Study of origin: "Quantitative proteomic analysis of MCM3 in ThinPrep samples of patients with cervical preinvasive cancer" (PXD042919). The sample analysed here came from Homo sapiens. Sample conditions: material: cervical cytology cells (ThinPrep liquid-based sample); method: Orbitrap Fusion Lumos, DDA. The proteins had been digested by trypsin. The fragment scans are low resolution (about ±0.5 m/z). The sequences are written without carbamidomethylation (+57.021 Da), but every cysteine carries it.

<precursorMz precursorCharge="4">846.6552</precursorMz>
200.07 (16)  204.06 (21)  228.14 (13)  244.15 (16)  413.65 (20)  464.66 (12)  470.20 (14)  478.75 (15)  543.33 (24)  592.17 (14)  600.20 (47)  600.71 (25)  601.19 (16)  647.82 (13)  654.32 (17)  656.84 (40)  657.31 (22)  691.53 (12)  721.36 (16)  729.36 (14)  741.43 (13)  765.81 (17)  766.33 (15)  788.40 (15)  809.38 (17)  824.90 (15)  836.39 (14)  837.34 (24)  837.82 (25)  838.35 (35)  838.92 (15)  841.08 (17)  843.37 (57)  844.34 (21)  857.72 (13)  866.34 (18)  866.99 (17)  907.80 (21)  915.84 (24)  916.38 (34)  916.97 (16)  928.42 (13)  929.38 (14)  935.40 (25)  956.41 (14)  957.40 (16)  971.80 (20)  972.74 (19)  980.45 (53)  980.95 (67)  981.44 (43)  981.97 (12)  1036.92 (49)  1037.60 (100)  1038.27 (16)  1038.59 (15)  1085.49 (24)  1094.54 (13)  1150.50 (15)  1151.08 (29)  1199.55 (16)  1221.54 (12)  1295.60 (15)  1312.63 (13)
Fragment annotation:
y8+ 721.36
y15++ 765.81
y16++ +S 809.38
y17++ +N 866.34
y18++ +V 915.84
y19++ +E 980.45
y20+++ +I 691.53
y22++ +NL 1150.50
b6+ 729.36
b7+ +N 843.37
b8+ +L 956.41
b8++ 478.75
b9+ +E 1085.49
b9++ 543.33
b10+ +N 1199.55
b10++ 600.20
b11+ +L 1312.63
b11++ 656.84
y2-H2O+ 200.07
b11-NH3+ 1295.60
y20++ or b18-H2O++ 1036.92
b7+ iso1 844.34
Candidate peptides:
  NTNRDQNLENLIEVNSHVSENKNGSSNTGAK (0.99)
Elemental formula: C135H223N47O55
Mass error: -5.3 ppm
Matched intensity: 37%
Bond coverage: 12 of 30
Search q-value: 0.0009
Protein: Sciellin (SCEL, O95171)
Position in protein: 540-570
Taxon: Homo sapiens
Measured neutral mass: 3382.592 Da
Residues the ladder does not order: N1-Q6, H17-N23, G24-K31